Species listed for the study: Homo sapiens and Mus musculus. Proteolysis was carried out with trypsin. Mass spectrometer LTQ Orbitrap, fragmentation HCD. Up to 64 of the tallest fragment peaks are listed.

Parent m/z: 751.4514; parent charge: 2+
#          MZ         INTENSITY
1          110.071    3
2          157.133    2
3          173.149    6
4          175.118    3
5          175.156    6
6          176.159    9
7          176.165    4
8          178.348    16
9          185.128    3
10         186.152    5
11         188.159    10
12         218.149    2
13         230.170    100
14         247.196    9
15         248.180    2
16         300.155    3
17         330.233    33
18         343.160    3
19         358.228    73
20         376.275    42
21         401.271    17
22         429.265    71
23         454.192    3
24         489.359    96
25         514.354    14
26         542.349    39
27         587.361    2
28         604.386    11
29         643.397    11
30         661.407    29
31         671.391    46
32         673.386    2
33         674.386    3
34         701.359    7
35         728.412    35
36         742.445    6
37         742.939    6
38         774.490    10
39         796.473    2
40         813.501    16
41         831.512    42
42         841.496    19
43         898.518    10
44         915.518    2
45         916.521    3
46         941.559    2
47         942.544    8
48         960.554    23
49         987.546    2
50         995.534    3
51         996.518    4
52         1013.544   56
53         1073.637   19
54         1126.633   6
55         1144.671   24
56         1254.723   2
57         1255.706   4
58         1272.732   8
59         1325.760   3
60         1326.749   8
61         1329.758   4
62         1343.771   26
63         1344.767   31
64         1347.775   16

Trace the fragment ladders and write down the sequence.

The precursor appears at m/z 751.4514 with charge 2+; its neutral mass is 1500.888 Da.

y fragments, read from the C-terminus, starting with one water and one proton (19.018):
y1 376.275: +357.257 = K(+229.16)
y2 489.359: +113.084 = L/I
y3 604.386: +115.027 = D
y4 661.407: +57.021 = G
y5 774.490: +113.083 = L/I
y6 831.512: +57.022 = G
y7 960.554: +129.042 = E
y8 1073.637: +113.083 = L/I
y9 1144.671: +71.034 = A
Subtract the last y ion from the whole peptide (MH+): 357.22 = Q with the terminal +229.16

The b ladder begins at 1.007 (a proton) and is read from the N-terminus:
b1 358.228: +357.221 = Q with the terminal +229.16
b2 429.265: +71.037 = A
b3 542.349: +113.084 = L/I
b4 671.391: +129.042 = E
b5 728.412: +57.021 = G
b6 841.496: +113.084 = L/I
b7 898.518: +57.022 = G
b8 1013.544: +115.026 = D
b9 1126.633: +113.089 = L/I
From the final b ion to the full peptide (MH+, water subtracted): 357.25 = K(+229.16)

The matching peptide is (tmt)-QALEGLGDLK(tmt); 1500.892 Da is its calculated mass. The ladders do not distinguish L from I.

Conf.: 99%
Ion assignments: int(AL-CO) (157.13); int(AL) (185.13); cleaved tag (230.17); int(LEG) (300.16); a1 (330.23); int(GLGD) (343.16); b1 (358.23); y1 (376.28); a2 (401.27); b2 (429.27); y2 (489.36); a3 (514.35); b3 (542.35); y3-NH3 (587.36); y3 (604.39); y4-H2O (643.40); y4 (661.41); b4 (671.39); b5 (728.41); precursor-H2O^2+ (742.45); precursor-NH3^2+ (742.94); y5 (774.49); y6-H2O (813.50); y6 (831.51); b6 (841.50); b7 (898.52); y7-H2O (942.54); y7 (960.55); b8-H2O (995.53); b8-NH3 (996.52); b8 (1013.54); y8 (1073.64); b9 (1126.63); y9 (1144.67)